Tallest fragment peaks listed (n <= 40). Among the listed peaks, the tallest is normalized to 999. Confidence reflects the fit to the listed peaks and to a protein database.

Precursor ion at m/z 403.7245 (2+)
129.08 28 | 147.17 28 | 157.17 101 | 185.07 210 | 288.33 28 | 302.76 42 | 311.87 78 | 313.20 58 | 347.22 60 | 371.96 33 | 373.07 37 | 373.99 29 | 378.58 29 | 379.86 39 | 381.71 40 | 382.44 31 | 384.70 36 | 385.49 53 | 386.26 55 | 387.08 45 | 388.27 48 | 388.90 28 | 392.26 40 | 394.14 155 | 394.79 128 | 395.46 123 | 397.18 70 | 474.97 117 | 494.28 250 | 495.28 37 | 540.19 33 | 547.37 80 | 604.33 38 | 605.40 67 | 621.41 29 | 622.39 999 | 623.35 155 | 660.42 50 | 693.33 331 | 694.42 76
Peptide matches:
- IAQFAEK	0.98
Modified residues: none; Elemental formula: C37H59N9O11; Theoretical neutral mass: 805.4334 Da; Backbone bonds with an ion: 5 of 6; Measured neutral mass: 805.434 Da
Peak identities: y1-H2O = 129.08 | y1 = 147.17 | a2 = 157.17 | b2 = 185.07 | b3 = 313.20 | y3 = 347.22 | precursor-H2O++ = 394.79 | y4 = 494.28 | y4 isotope = 495.28 | y5-H2O = 604.33 | y5-NH3 = 605.40 | y5 = 622.39 | y5 isotope = 623.35 | b6 = 660.42 | y6 = 693.33 | y6 isotope = 694.42

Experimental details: Species in the dataset: Bathymodiolus thermophilus and Bathymodiolus azoricus. The peptides result from digestion with trypsin. Low-resolution MS/MS; allow 0.5 m/z on fragment masses.